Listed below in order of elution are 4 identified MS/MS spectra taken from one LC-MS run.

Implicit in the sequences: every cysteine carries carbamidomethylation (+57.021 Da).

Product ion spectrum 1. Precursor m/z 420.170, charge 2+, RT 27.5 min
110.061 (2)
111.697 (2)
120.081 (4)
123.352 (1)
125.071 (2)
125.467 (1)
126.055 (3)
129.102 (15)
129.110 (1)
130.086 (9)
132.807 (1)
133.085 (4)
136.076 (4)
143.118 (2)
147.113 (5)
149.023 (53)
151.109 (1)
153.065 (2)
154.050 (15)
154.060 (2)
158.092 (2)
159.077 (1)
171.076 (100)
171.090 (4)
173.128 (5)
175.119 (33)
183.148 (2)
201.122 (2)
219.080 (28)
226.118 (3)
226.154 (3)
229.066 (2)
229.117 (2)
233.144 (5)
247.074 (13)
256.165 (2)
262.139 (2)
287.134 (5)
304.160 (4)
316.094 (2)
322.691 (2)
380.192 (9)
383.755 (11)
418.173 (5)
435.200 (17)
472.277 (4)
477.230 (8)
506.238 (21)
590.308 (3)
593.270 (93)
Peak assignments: 175.119 -> y1 +R; 304.160 -> y2 +E; 435.200 -> y3 +M; 506.238 -> y4 +A; 593.270 -> y5 +S; 247.074 -> b2 +N[+0.9840]M; 158.092 -> y1-NH3; 287.134 -> y2-NH3; 418.173 -> y3-NH3; 229.066 -> b2-H2O; 316.094 -> b3-H2O; 219.080 -> a2; 159.077 -> internal SA
Candidates, best first: {"N[+0.9840]MSAMER": 0.90}
Molecular formula: C31H54N10O13S2 | Theoretical neutral mass: 838.3313 Da | Cleavages seen: 5 of 6

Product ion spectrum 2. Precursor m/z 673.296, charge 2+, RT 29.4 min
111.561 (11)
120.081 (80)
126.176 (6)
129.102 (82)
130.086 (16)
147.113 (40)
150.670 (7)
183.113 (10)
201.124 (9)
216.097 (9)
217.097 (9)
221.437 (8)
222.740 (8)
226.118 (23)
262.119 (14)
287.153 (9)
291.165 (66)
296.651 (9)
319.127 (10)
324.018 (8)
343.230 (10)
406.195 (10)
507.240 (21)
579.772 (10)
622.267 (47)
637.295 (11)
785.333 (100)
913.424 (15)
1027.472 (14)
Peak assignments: 147.113 -> y1 +K; 291.165 -> y3 +GS; 406.195 -> y4 +D; 507.240 -> y5 +T; 622.267 -> y6 +D; 785.333 -> y7 +Y; 913.424 -> y8 +K; 1027.472 -> y9 +N; 319.127 -> b2 +[+42.0106]-EF; 129.102 -> y1-H2O; 130.086 -> y1-NH3; 262.119 -> internal FN; 120.081 -> imm F
Candidates, best first: {"[+42.0106]-EFNKYDTDGSK": 0.99}
Molecular formula: C58H84N14O23 | Theoretical neutral mass: 1344.5834 Da | Cleavages seen: 8 of 10

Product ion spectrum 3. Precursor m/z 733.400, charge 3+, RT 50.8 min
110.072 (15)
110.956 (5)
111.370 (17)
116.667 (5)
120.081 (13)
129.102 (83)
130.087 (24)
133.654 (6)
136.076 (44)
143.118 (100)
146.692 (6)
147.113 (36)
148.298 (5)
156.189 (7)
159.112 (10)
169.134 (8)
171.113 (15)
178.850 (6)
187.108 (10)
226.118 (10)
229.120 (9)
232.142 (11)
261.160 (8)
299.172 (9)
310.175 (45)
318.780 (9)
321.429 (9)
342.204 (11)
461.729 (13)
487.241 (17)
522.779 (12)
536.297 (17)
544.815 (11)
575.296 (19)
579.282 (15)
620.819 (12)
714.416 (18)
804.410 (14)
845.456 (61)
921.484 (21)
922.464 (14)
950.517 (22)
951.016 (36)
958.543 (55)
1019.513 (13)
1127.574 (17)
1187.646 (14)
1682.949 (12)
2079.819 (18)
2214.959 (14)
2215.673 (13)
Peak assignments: 147.113 -> y1 +K; 310.175 -> y2 +Y; 714.416 -> y5 +KYI; 845.456 -> y6 +M; 958.543 -> y7 +L; 950.517 -> y16++; 171.113 -> b2 +AV; 299.172 -> b3 +Q; 1127.574 -> b11; 620.819 -> b12++ +L; 129.102 -> y1-H2O; 130.087 -> y1-NH3; 143.118 -> a2; 229.120 -> internal LD; 342.204 -> internal DLL; 136.076 -> imm Y; 951.016 -> y16++ isotope
Candidates, best first: {"AVQSLDKNGVDLLMKYIYK": 0.90}
Molecular formula: C100H164N24O29S | Theoretical neutral mass: 2197.1817 Da | Cleavages seen: 8 of 18

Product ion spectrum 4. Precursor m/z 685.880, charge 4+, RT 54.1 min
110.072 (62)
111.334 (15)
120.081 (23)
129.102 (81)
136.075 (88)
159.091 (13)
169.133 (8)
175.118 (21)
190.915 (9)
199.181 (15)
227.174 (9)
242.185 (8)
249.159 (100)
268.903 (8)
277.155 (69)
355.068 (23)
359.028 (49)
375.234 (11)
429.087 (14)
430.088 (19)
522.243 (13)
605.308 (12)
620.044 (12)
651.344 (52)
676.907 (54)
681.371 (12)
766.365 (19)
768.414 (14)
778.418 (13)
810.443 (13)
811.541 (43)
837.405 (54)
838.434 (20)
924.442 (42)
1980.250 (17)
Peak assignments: 175.118 -> y1 +R; 375.234 -> y3 +TV; 651.344 -> y5 +FE; 766.365 -> y6 +D; 837.405 -> y7 +A; 924.442 -> y8 +S; 277.155 -> b2 +YL; 522.243 -> y9-H2O++; 249.159 -> a2; 681.371 -> prec-NH3++++; 199.181 -> internal LI-CO; 227.174 -> internal LI; 242.185 -> internal IK; 110.072 -> imm H; 120.081 -> imm F; 136.075 -> imm Y
Candidates, best first: {"YLIKLLLLRGYAFNHSADFETVR selected as M+1": 0.90}
Molecular formula: C129H199N33O33 | Theoretical neutral mass: 2738.4908 Da | Cleavages seen: 7 of 22

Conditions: Sample organism: Homo sapiens. Proteolytic enzyme: trypsin. Note that fragmentation was by HCD.